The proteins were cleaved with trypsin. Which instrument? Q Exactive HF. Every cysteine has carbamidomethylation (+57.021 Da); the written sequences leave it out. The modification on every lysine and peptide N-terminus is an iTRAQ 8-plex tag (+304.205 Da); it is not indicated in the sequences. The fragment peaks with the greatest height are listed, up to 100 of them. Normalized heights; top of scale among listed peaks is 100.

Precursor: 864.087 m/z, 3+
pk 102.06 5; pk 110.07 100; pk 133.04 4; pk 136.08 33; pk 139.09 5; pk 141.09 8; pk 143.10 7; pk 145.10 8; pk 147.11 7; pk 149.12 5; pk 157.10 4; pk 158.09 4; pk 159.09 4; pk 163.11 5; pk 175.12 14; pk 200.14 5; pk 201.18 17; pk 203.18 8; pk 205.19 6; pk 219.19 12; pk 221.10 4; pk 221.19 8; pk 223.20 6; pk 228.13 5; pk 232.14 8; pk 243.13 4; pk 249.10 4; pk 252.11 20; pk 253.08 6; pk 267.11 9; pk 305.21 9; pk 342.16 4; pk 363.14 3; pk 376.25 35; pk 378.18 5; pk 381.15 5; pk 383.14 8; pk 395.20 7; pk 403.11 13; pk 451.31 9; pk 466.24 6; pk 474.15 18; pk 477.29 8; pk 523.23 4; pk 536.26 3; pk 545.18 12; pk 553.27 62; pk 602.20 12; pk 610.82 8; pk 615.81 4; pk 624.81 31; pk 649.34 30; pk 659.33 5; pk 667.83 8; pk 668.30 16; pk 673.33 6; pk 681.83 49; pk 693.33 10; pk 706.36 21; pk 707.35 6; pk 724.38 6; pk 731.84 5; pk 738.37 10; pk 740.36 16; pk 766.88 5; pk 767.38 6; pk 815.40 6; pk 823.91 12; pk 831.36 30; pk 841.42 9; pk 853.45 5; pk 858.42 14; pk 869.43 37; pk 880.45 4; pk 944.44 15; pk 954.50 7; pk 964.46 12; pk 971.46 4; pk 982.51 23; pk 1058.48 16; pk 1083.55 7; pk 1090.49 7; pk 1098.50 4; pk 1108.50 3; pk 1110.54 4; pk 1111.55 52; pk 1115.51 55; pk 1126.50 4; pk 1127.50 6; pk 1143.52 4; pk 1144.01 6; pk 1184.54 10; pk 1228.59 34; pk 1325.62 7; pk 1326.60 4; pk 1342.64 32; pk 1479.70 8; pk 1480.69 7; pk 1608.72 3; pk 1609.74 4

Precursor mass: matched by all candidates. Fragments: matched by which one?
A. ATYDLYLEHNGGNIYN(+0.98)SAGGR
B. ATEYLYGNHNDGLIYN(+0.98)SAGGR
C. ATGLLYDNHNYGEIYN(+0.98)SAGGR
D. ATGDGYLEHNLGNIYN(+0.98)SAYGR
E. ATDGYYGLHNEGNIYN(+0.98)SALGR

It's D: ATGDGYLEHNLGNIYN(+0.98)SAYGR.

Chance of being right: 0.99
Assignments:
110.07 H immonium
553.27 y5
1115.51 y10
1111.55 b8
681.83 b10²⁺
869.43 b6
376.25 b1
1228.59 y11
136.08 Y immonium
1342.64 y12
624.81 b9²⁺
649.34 b4
831.36 y7
982.51 b7
706.36 b5
252.11 int. HN
668.30 y6
1058.48 y9
740.36 y13²⁺
944.44 y8
858.42 p-NH3³⁺
175.12 y1
823.91 b13²⁺
738.37 b11²⁺
267.11 int. EH
1479.70 y13
232.14 y2
477.29 b2
1083.55 a8
1325.62 y12-NH3
395.20 y3
466.24 y4
767.38 b12²⁺ iso1
815.40 b13-NH3²⁺
731.84 y13-NH3²⁺
200.14 int. NL-CO
766.88 b12²⁺
381.15 int. EHN
228.13 int. NL
378.18 y3-NH3
102.06 E immonium
880.45 b14²⁺
1609.74 y14 iso1
615.81 b9-H2O²⁺
971.46 y17²⁺
249.10 int. EH-H2O
158.09 y1-NH3
243.13 int. LE
1608.72 y14
363.14 int. EHN-H2O